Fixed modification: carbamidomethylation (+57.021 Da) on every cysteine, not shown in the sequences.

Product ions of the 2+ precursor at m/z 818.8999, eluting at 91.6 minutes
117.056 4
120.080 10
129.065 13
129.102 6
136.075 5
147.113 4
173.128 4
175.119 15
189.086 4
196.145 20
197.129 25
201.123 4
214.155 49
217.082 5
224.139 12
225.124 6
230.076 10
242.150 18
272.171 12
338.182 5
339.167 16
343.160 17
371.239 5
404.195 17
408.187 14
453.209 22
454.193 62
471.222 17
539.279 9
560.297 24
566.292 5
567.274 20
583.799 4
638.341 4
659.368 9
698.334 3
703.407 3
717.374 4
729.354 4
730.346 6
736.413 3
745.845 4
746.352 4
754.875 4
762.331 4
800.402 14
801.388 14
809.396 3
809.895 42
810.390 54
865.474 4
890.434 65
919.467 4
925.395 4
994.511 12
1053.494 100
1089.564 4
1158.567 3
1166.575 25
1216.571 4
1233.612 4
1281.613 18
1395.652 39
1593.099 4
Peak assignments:
y1 +K	147.113
y3 +PC	404.195
y4 +R	560.297
y5 +V	659.368
y7 +AC	890.434
y8 +Y	1053.494
y9 +L	1166.575
y9++	583.799
y10 +D	1281.613
y11 +N	1395.652
y11++	698.334
y12++ +I	754.875
b2 +QI	242.150
b4 +ND	471.222
b10	1233.612
b12++ +PC	745.845
y1-H2O	129.102
y12-NH3++	746.352
b2-H2O	224.139
b2-NH3	225.124
b3-H2O	338.182
b3-NH3	339.167
b4-H2O	453.209
b4-NH3	454.193
b5-H2O	566.292
b5-NH3	567.274
b6-H2O	729.354
b6-NH3	730.346
b7-H2O	800.402
b7-NH3	801.388
b10-NH3	1216.571
a2	214.155
prec-H2O++	809.895
prec-NH3++	810.390
int(ND)	230.076
int(IND)	343.160
immonium Y	136.075
Putative IDs:
  QINDLYACVRPCK 99%
Formula: C69H113N21O21S2
Calculated monoisotopic mass: 1635.7861 Da
Explained intensity: 79%
Backbone bonds with an ion: 10 of 12
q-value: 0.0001
Neutral mass: 1635.785 Da
Order not fixed by the main ion series: A7-C8, P11-C12

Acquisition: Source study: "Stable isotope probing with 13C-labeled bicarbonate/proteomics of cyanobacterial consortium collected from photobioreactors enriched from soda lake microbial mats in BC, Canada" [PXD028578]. Experimental condition: organism: cyanobacterial consortium (Candidatus Phormidium alkaliphilum with heterotrophic bacteria); material: cell pellet; treatment: 13C-bicarbonate (2% 13C); setting: stirred photobioreactor, 16:8 h light:dark. Digestion enzyme: trypsin. Acquisition details: instrument Q Exactive, fragmentation HCD.